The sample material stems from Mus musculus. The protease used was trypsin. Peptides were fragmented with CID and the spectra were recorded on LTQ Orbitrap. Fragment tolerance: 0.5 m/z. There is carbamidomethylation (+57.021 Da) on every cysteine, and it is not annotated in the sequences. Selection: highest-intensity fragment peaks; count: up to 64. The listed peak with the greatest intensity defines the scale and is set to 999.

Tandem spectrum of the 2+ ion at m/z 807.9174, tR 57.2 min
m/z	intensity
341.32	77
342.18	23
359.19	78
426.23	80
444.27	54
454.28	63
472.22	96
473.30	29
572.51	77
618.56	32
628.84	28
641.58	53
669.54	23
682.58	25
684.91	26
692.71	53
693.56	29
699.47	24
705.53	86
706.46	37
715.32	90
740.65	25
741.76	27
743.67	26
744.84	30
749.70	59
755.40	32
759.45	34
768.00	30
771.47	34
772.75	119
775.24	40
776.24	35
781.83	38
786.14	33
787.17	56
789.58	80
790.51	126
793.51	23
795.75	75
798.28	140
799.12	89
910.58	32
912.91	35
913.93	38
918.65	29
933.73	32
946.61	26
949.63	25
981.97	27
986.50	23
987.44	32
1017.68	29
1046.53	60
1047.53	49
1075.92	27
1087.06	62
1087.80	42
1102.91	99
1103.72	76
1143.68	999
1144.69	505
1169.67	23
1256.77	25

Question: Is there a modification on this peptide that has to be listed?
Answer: No.

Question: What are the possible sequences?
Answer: ENDIPLEVSTAELGK
Chance of being right: 0.99

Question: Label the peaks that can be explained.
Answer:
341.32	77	?
342.18	23	?
359.19	78	b3
426.23	80	?
444.27	54	a4
454.28	63	b4-H2O
472.22	96	b4
473.30	29	b4 isotope
572.51	77	?
618.56	32	?
628.84	28	?
641.58	53	?
669.54	23	?
682.58	25	?
684.91	26	?
692.71	53	?
693.56	29	?
699.47	24	?
705.53	86	y7
706.46	37	y7 isotope
715.32	90	?
740.65	25	?
741.76	27	?
743.67	26	?
744.84	30	?
749.70	59	?
755.40	32	?
759.45	34	?
768.00	30	?
771.47	34	?
772.75	119	?
775.24	40	?
776.24	35	?
781.83	38	?
786.14	33	?
787.17	56	?
789.58	80	?
790.51	126	?
793.51	23	b7-H2O
795.75	75	?
798.28	140	?
799.12	89	?
910.58	32	b8
912.91	35	?
913.93	38	?
918.65	29	?
933.73	32	?
946.61	26	?
949.63	25	?
981.97	27	?
986.50	23	?
987.44	32	?
1017.68	29	?
1046.53	60	y10
1047.53	49	y10 isotope
1075.92	27	?
1087.06	62	?
1087.80	42	?
1102.91	99	?
1103.72	76	?
1143.68	999	y11
1144.69	505	y11 isotope
1169.67	23	b11
1256.77	25	y12

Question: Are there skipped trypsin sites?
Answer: No.